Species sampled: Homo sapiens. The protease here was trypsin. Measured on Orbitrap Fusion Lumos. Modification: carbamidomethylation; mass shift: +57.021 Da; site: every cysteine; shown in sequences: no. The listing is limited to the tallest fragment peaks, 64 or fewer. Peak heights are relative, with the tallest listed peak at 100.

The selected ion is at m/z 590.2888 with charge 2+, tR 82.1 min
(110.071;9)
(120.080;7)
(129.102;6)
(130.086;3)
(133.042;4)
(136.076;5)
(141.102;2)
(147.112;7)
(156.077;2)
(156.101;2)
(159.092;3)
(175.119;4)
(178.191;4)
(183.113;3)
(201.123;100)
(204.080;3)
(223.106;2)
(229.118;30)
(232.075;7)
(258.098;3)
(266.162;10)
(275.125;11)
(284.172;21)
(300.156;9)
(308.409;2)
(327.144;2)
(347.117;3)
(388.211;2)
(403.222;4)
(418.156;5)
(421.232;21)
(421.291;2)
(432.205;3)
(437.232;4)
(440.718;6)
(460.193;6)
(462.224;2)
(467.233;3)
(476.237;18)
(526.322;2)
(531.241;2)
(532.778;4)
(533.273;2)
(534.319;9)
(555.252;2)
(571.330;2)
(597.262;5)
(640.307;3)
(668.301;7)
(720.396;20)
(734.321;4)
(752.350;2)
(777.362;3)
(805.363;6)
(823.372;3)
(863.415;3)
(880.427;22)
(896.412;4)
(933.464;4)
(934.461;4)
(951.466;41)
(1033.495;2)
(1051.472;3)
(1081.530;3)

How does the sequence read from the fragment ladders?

Neutral mass 1178.563 Da (precursor m/z 590.2888, 2+).

y series from the C-terminal end, starting value H2O + H+ (19.018):
y1 147.112: +128.094 = K
y2 284.172: +137.060 = H
y3 421.232: +137.060 = H
y4 534.319: +113.087 = L/I
y5 720.396: +186.077 = W
y6 880.427: +160.031 = C(+57.02)
y7 951.466: +71.039 = A
Beyond the last y ion, up to the whole peptide (MH+): 228.10 = a gap (could be D + L/I, or E + V, or M + P, or N + N, in either order)

For the b series, read from the N-terminus and start from a proton (1.007):
b2 229.118: +228.111 = a gap (could be D + L/I, or E + V, or M + P, in either order)
b3 300.156: +71.038 = A
b(n) 896.412: +596.256 = a stretch that the mass alone does not identify
From the final b ion to the whole peptide (MH+ minus water): 265.15 = a gap (could be H + K, in either order)

From these steps alone: [gap 228.111]ACWLHHK. L is written for L/I.

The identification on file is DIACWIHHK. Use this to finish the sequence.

DI weighs 228.111, for the gap of 228.111.
The whole peptide comes to 1178.565 Da, against 1178.563 measured.

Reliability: 99%
Matched peaks: imm(H) (110.071), y(1)-H2O (129.102), y(1)-NH3 (130.086), imm(C(cam)) (133.042), y(1) (147.112), imm(W) (159.092), a(2) (201.123), int. AC-CO (204.080), b(2) (229.118), int. AC (232.075), y(2)-H2O (266.162), int. HH (275.125), y(2) (284.172), b(3) (300.156), int. CW (347.117), int. IHH (388.211), y(3)-H2O (403.222), int. ACW (418.156), y(3) (421.232), y(6)-NH3^2 (432.205), int. WIH (437.232), y(6)^2 (440.718), y(7)^2 (476.237), int. IACW (531.241), y(8)^2 (532.778), y(4) (534.319), int. CWIH (597.262), y(5) (720.396), y(6) (880.427), b(7) (896.412), y(7) (951.466)